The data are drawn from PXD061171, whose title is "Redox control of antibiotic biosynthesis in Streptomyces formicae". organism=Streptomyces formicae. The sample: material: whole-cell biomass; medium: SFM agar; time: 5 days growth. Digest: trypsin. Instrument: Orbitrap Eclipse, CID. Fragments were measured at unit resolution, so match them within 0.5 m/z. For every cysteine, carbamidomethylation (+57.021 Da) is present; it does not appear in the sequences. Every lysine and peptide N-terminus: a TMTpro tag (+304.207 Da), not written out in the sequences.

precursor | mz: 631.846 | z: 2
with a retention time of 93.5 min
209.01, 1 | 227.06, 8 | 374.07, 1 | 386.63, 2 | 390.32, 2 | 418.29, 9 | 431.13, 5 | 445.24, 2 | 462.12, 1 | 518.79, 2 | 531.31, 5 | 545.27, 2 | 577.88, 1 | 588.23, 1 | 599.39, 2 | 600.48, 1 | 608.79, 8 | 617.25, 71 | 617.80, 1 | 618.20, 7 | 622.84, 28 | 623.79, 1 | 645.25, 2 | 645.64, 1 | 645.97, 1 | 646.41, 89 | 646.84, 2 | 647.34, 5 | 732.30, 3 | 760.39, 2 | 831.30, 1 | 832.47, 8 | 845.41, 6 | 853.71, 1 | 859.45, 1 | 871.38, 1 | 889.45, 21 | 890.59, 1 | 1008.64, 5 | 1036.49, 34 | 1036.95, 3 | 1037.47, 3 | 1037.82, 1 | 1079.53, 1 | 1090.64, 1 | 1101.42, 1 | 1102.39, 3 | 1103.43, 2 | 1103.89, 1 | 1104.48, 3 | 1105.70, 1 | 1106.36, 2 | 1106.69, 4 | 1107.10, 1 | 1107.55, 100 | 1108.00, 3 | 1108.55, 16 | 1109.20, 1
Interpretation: ILDWGFAH
Probability correct: 99%
Modified residues: only the fixed ones
Chemical formula: C55[13C]7H88N12[15N]2O14
Monoisotopic mass: 1261.6780 Da
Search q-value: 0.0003
Species: Streptomyces formicae
Fragment matches:
  227.06 y2+
  418.29 b1+
  431.13 y4+
  531.31 b2+
  617.25 y5+
  622.84 prec-H2O++
  646.41 b3+
  732.30 y6+
  832.47 b4+
  845.41 y7+
  889.45 b5+
  890.59 b5+ isotope
  1008.64 a6+
  1036.49 b6+
  1107.55 b7+